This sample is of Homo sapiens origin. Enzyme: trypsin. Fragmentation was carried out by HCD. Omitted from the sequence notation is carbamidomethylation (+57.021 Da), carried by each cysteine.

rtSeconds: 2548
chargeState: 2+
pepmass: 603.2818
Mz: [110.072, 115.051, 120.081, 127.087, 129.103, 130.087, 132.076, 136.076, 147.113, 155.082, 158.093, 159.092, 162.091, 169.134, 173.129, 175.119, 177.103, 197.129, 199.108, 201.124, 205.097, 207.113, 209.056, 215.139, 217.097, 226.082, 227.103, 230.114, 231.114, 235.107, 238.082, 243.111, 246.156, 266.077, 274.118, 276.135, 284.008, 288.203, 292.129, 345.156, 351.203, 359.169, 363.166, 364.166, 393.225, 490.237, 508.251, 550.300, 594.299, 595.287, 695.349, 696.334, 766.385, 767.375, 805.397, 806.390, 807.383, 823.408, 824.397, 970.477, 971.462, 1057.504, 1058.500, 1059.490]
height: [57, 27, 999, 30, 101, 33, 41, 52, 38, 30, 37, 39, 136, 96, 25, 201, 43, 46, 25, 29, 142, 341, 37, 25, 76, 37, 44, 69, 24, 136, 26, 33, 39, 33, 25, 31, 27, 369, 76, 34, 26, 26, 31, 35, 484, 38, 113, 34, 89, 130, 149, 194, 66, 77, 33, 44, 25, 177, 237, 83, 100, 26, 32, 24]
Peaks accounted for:
| m/z | ion |
|---|---|
| 120.081 | Imm-F |
| 158.093 | y(1)-17 |
| 175.119 | y(1) |
| 177.103 | internal-FG-28 |
| 205.097 | internal-FG |
| 207.113 | a(2) |
| 217.097 | b(2)-18 |
| 230.114 | internal-GAT |
| 235.107 | b(2) |
| 246.156 | y(2) |
| 274.118 | internal-SFG-18 |
| 276.135 | internal-FGA |
| 292.129 | internal-SFG |
| 363.166 | internal-SFGA |
| 364.166 | b(3)-18 |
| 393.225 | y(3) |
| 508.251 | y(4) |
| 595.287 | y(5) |
| 696.334 | y(6) |
| 767.375 | y(7) |
| 806.390 | y(8)-18 |
| 824.397 | y(8) |
| 971.462 | y(9) |
| 1058.500 | y(10) |
Assignment: FSFGATSN[+0.9840]FAR - 99%
Calculated mass: 1204.5513 Da
Matched intensity: 62%
Bond coverage: 10 of 10
Precursor neutral mass: 1204.549 Da
Order not shown by the fragments: none